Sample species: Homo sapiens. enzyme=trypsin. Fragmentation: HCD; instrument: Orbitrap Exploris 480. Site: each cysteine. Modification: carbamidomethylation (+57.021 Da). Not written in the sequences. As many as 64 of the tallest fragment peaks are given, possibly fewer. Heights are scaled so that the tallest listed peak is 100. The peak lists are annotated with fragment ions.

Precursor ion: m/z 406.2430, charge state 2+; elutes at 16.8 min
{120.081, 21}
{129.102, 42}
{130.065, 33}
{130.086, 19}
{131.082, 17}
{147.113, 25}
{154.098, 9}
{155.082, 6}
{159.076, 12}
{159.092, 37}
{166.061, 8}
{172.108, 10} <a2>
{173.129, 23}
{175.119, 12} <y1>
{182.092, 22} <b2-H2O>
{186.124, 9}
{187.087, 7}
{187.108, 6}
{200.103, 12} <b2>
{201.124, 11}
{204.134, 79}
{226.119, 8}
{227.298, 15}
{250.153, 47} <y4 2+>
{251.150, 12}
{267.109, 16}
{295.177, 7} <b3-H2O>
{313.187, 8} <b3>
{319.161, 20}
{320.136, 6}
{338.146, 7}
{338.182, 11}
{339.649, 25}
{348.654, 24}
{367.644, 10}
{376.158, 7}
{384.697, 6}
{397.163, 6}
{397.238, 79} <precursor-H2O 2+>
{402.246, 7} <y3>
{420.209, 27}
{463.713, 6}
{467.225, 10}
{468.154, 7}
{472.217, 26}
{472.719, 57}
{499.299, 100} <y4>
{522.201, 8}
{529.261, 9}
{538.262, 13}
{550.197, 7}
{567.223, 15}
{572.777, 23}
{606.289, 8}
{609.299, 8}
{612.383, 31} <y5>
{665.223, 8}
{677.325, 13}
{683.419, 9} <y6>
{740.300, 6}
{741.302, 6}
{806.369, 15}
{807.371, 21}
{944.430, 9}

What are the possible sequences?
  QALPQVR	0.99

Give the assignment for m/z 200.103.
That's b2 at m/z 200.103, in other words the first 2 residues (QA), charge 1+.

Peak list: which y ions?
y1, y3, y4, y5 and y6.

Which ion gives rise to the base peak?
At m/z 499.299 the ion is y4, which denotes the last 4 residues (PQVR), charge 1+.

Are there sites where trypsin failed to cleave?
It has none.